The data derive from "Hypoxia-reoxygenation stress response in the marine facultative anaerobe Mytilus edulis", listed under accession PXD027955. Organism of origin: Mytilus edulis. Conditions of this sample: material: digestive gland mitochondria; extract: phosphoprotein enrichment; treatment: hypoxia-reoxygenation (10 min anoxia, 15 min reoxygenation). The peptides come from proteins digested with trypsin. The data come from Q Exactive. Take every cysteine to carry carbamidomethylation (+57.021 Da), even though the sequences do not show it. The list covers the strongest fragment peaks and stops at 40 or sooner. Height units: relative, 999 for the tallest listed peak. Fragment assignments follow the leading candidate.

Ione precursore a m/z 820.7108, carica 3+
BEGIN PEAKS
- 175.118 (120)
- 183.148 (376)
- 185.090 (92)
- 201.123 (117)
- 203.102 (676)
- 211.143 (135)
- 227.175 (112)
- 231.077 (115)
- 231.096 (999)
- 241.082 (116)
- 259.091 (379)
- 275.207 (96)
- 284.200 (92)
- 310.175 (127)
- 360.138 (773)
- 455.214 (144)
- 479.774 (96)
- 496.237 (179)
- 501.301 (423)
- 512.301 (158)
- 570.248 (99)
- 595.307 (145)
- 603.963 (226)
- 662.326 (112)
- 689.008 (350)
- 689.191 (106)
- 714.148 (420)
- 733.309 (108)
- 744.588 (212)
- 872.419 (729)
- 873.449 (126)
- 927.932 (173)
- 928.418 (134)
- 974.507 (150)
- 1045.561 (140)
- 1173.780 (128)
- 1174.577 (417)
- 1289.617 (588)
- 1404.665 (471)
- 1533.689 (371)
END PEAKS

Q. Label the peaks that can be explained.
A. 231.096 [b2] | 360.138 [b3] | 872.419 [y15(2+)] | 203.102 [a2] | 1289.617 [y11] | 1404.665 [y12] | 501.301 [y4] | 1174.577 [y10] | 259.091 [int. EE] | 183.148 [int. PI-CO] | 1533.689 [y13] | 927.932 [y16-H2O(2+)] | 974.507 [y8] | 455.214 [int. VEEP] | 1045.561 [y9] | 211.143 [int. PI] | 928.418 [y16-NH3(2+)] | 241.082 [int. EE-H2O] | 570.248 [b5-H2O] | 275.207 [y2]

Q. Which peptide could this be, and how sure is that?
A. TEEVEEPIEDDEATKDEPEKK 0.99

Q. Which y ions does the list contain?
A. y2, y4, y8, y9, y10, y11, y12, y13 and y15.

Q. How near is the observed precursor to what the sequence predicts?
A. The calculated m/z comes out at 820.7098, for an error of +1.2 ppm.

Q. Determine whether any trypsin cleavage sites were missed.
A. Yes, 2: after K15 and K20.

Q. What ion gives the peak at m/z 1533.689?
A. m/z 1533.689 represents y13, namely the last 13 residues (EDDEATKDEPEKK), charge 1+.